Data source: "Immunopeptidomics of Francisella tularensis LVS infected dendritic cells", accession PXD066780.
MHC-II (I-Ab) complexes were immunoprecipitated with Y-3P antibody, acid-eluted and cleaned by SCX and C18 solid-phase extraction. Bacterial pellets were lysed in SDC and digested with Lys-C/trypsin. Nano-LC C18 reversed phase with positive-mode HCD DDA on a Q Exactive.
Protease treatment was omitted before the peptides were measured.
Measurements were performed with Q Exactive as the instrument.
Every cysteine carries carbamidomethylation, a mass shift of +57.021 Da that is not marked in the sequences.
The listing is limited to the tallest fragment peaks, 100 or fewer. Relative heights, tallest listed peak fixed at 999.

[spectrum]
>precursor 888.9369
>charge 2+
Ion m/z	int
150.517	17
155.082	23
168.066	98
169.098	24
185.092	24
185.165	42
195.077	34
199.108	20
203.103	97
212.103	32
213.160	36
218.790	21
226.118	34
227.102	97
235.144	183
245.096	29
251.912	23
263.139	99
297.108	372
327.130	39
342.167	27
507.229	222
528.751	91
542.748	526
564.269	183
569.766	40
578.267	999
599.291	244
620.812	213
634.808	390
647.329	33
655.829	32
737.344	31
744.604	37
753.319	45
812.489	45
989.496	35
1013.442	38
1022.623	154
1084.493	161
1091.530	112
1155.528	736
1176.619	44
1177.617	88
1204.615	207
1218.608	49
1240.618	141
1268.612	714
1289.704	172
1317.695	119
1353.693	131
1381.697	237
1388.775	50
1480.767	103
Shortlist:
1. APM[+15.9949]YYRGSAAAIIVYD, probability 90%
Mods: oxidation on M3
Error: +2.2 ppm
Protein's organism: Mus musculus
Neutral mass: 1775.859 Da
Residues the ladder does not order: A1-P2, M3-A9, Y15-D16
Fragment ions:
| m/z | ion |
|---|---|
| 169.098 | b2 |
| 185.165 | internal IV-CO |
| 213.160 | internal IV |
| 235.144 | internal VY-CO |
| 245.096 | internal PM[+15.9949] |
| 263.139 | internal VY |
| 297.108 | y2 |
| 507.229 | b9++ |
| 542.748 | b10++ |
| 578.267 | b11++ |
| 634.808 | b12++ |
| 1084.493 | b10 |
| 1091.530 | b11-CH4SO |
| 1155.528 | b11 |
| 1204.615 | b12-CH4SO |
| 1240.618 | a12 |
| 1268.612 | b12 |
| 1317.695 | b13-CH4SO |
| 1353.693 | a13 |
| 1381.697 | b13 |
| 1480.767 | b14 |